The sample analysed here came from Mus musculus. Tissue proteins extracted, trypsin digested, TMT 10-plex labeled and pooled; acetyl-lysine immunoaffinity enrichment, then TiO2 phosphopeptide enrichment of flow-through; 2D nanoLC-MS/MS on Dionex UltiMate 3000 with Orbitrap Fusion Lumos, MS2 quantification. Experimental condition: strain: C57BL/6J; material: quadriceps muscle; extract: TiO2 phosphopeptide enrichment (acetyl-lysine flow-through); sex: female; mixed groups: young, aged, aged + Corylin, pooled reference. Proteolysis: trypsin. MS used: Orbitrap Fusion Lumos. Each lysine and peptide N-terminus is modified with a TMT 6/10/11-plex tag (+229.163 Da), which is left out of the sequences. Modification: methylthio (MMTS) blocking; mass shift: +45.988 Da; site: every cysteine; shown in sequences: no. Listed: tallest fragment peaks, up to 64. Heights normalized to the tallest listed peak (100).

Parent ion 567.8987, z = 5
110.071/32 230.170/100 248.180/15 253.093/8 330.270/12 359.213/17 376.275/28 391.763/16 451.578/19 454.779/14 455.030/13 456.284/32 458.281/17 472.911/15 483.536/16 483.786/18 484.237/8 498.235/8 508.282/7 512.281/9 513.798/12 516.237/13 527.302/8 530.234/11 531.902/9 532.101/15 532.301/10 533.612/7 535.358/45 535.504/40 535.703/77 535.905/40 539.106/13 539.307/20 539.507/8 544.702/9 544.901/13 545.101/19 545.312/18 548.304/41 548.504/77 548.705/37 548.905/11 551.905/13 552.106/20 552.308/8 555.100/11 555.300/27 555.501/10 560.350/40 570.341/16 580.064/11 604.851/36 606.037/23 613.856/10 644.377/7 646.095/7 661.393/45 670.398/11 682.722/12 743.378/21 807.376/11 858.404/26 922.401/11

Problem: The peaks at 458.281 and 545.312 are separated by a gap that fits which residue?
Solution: Subtraction gives 87.031, which matches the residue mass of serine (S) (87.032).

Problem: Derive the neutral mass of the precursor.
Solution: M = (m/z − 1.00728) × 5 = 2834.457 Da.

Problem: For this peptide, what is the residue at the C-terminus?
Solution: Lysine (K)

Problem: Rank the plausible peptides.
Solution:
* EVSM[+15.9949]DDHKLS[+79.9663]LDELHRK	firm, 99%

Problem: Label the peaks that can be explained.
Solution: 230.170: whole tag, 548.504: p-H3PO4^5+ M+1, 661.393: y9-H3PO4^2+, 548.304: p-H3PO4^5+, 548.705: p-H3PO4^5+ M+2, 604.851: y8-H3PO4^2+, 110.071: imm. H, 456.284: y5^2+, 376.275: y1, 555.300: p-CH4SO^5+ M+1, 858.404: b6-CH4SO, 743.378: b5-CH4SO, 545.312: b3, 458.281: b2, 359.213: b1, 391.763: y4^2+, 570.341: y7^2+, 472.911: b8^3+, 513.798: y6^2+, 555.100: p-CH4SO^5+, 548.905: p-H3PO4^5+ M+3, 807.376: b5, 922.401: b6, 530.234: b7^2+, 555.501: p-CH4SO^5+ M+2, 527.302: b3-H2O

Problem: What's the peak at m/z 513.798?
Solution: Ion y6^2+ is the peak at m/z 513.798: the last 6 residues (DELHRK), charge 2+.

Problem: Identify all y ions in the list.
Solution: y1, y4, y5, y6 and y7.

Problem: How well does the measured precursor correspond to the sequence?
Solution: Taking 567.8994 as the calculated m/z, the error equals -1.2 ppm.

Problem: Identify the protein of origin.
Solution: Sodium/potassium-transporting ATPase subunit alpha-1 (Atp1a1, Q8VDN2), residues 38 to 54.